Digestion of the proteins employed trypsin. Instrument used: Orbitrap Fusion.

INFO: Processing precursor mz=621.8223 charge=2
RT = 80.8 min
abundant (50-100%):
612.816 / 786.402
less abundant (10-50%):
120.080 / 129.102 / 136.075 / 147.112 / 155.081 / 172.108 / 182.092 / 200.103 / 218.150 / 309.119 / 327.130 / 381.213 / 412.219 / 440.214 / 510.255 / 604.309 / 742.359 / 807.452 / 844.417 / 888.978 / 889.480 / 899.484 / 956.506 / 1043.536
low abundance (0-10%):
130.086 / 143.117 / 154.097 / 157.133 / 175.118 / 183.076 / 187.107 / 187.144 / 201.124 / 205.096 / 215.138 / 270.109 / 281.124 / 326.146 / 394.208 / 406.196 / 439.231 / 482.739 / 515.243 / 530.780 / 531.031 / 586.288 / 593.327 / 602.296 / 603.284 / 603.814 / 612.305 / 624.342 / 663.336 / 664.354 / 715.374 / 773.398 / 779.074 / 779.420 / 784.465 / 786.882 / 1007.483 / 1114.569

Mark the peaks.
y1-H2O 129.102
y1-NH3 130.086
imm. Y 136.075
y1 147.112
a2 172.108
b2-H2O 182.092
b2-NH3 183.076
b2 200.103
y2-NH3 201.124
y2 218.150
b3-NH3 270.109
b4-H2O 326.146
b4-NH3 327.130
y3 381.213
internal YLE 406.196
b5-H2O 439.231
b5-NH3 440.214
y4 510.255
b6-H2O 602.296
parent-H2O++ 612.816
b7-H2O 715.374
y6 786.402
b8-H2O 844.417
y7 899.484
y8 956.506
b9-H2O 1007.483
y9 1043.536
y10 1114.569

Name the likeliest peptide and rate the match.
QASGIYLEYAK, probability 99%